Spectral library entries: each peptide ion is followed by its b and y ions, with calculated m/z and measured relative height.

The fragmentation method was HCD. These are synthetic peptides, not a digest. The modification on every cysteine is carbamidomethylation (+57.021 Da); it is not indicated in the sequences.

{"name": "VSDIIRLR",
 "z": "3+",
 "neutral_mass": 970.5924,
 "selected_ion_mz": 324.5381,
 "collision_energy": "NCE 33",
 "peaks": {"175.119": [470, "y1"], "187.108": [20, "b2"], "222.656": [40, "y3^2+"], "279.198": [80, "y4^2+"], "288.203": [200, "y2"], "335.740": [999, "y5^2+"], "393.253": [200, "y6^2+"], "436.769": [969, "y7^2+"], "444.304": [60, "y3"]}}

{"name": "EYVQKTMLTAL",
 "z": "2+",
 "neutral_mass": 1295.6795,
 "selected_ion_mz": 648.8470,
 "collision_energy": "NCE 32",
 "peaks": {"132.102": [849, "y1"], "203.139": [999, "y2"], "293.113": [759, "b2"], "304.187": [170, "y3"], "392.182": [80, "b3"], "417.271": [40, "y4"], "520.240": [60, "b4"], "584.326": [80, "y10^2+"], "749.383": [150, "b6"], "777.454": [290, "y7"], "880.423": [150, "b7"], "905.512": [200, "y8"], "993.507": [140, "b8"], "1004.581": [140, "y9"], "1094.555": [70, "b9"]}}

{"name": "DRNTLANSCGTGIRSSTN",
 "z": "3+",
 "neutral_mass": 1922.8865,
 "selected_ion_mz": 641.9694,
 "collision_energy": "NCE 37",
 "peaks": {"133.061": [689, "y1"], "234.108": [160, "y2"], "244.117": [30, "b4^2+"], "272.135": [90, "b2"], "300.659": [50, "b5^2+"], "336.177": [50, "b6^2+"], "386.178": [80, "b3"], "393.199": [30, "b7^2+"], "436.715": [180, "b8^2+"], "487.226": [559, "b4"], "564.274": [310, "y5"], "600.310": [789, "b5"], "671.347": [999, "b6"], "677.358": [180, "y6"], "734.379": [679, "y7"], "758.868": [70, "b14^2+"], "785.390": [679, "b7"], "802.384": [40, "b15^2+"], "835.427": [280, "y8"], "872.422": [280, "b8"], "892.448": [919, "y9"], "1032.453": [60, "b9"], "1052.479": [180, "y10"], "1089.474": [70, "b10"], "1139.511": [70, "y11"], "1247.543": [20, "b12"]}}

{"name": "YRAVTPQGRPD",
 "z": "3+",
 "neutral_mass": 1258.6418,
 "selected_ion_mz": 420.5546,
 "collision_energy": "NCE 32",
 "peaks": {"196.108": [10, "b3^2+"], "231.098": [220, "y2"], "296.166": [100, "b5^2+"], "320.172": [200, "b2"], "335.169": [450, "y6^2+"], "387.199": [30, "y3"], "391.209": [390, "b3"], "444.220": [999, "y4"], "490.277": [729, "b4"], "572.279": [679, "y5"], "591.325": [659, "b5"], "669.331": [839, "y6"], "770.379": [20, "y7"]}}

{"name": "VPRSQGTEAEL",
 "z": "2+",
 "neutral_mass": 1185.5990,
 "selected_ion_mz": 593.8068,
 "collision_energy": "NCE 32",
 "peaks": {"132.102": [310, "y1"], "197.128": [190, "b2"], "261.145": [100, "y2"], "332.182": [50, "y3"], "353.230": [40, "b3"], "363.698": [50, "b7^2+"], "428.220": [370, "b8^2+"], "440.262": [20, "b4"], "461.224": [30, "y4"], "463.738": [200, "b9^2+"], "528.259": [100, "b10^2+"], "544.273": [30, "y10^2+"], "568.320": [110, "b5"], "625.342": [90, "b6"], "726.389": [260, "b7"], "855.432": [999, "b8"], "926.469": [989, "b9"], "990.485": [50, "y9"], "1055.512": [559, "b10"], "1087.538": [120, "y10"]}}